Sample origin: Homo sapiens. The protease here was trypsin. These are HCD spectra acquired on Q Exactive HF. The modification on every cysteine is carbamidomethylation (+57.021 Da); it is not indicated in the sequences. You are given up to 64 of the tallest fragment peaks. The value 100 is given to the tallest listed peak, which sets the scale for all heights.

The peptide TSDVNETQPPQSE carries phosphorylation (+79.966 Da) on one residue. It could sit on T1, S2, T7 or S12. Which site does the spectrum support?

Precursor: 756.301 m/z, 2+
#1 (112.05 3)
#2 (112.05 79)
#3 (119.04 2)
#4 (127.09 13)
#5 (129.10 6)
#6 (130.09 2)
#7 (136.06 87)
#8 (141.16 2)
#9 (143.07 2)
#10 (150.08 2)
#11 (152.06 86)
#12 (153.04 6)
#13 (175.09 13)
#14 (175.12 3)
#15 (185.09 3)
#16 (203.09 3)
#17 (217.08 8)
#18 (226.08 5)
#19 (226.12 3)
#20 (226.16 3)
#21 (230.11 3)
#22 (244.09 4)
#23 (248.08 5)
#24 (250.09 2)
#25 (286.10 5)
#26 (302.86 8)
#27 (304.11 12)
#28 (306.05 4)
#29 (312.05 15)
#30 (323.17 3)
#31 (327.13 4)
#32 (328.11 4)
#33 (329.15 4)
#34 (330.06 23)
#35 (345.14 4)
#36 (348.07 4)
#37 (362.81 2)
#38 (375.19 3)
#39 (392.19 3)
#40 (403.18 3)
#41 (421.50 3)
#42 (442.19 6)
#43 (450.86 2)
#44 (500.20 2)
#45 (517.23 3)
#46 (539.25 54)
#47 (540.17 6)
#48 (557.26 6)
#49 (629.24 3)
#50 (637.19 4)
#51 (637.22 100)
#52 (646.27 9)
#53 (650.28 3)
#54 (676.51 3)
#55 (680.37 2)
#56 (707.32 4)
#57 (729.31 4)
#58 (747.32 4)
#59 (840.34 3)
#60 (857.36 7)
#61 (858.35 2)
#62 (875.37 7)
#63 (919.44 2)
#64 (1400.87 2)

y4 at 540.17, y5 at 637.22 and b8 at 875.37 can be explained by S12 but not by T7. Judged by b3 at 304.11, y5 at 637.22 and b6 at 646.27, the fit is to S12 and not to S2. Putting the modification on S12 matches b3 at 304.11, y5 at 637.22 and b6 at 646.27; putting it on T1 does not. The modification is placed on S12, which gives TSDVNETQPPQS(+79.97)E.

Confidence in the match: confident
Peak identities: 217.08 y2-98 | 286.10 b3-18 | 304.11 b3 | 323.17 int(QPP) | 329.15 int(DVN) | 345.14 y3-98 | 375.19 a4 | 403.18 b4 | 442.19 y4-98 | 500.20 b5-17 | 517.23 b5 | 539.25 y5-98 | 540.17 y4 | 629.24 b6-17 | 637.22 y5 | 646.27 b6 | 729.31 b7-18 | 747.32 b7 | 857.36 b8-18 | 858.35 b8-17 | 875.37 b8